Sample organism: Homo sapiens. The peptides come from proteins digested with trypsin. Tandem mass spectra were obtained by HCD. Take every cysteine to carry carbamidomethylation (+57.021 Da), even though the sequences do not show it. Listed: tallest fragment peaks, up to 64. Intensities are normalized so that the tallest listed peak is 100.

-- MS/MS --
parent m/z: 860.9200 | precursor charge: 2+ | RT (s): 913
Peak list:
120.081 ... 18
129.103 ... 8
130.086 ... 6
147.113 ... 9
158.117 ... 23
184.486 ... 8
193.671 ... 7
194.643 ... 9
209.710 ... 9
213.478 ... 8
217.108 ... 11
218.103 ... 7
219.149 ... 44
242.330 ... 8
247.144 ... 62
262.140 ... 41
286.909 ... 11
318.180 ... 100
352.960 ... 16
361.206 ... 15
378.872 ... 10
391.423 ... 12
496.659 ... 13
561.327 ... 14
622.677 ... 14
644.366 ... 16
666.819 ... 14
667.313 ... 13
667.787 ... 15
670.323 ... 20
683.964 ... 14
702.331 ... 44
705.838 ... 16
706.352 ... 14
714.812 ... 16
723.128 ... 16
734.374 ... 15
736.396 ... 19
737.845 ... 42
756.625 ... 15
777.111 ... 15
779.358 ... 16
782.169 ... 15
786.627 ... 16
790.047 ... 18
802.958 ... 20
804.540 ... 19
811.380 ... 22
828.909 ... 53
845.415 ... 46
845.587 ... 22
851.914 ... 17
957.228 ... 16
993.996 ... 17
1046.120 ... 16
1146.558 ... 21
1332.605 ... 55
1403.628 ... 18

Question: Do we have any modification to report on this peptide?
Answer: Yes, record oxidation on M11.

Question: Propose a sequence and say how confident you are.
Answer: VFAAGEETAHM[Oxidation]SLVDK
Confidence: 0.99

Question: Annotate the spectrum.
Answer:
- 120.081: F immonium
- 129.103: y1-H2O
- 130.086: y1-NH3
- 147.113: y1
- 219.149: a2
- 247.144: b2
- 262.140: y2
- 318.180: b3
- 361.206: y3
- 561.327: y5
- 666.819: y12(2+)
- 670.323: y13-CH4SO(2+)
- 702.331: y13(2+)
- 737.845: y14(2+)
- 811.380: y15(2+)
- 828.909: p-CH4SO(2+)
- 845.415: y7
- 851.914: p-H2O(2+)
- 1146.558: y10
- 1332.605: y12
- 1403.628: y13

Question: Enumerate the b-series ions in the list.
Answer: b2 and b3.

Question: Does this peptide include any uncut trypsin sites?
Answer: None were missed.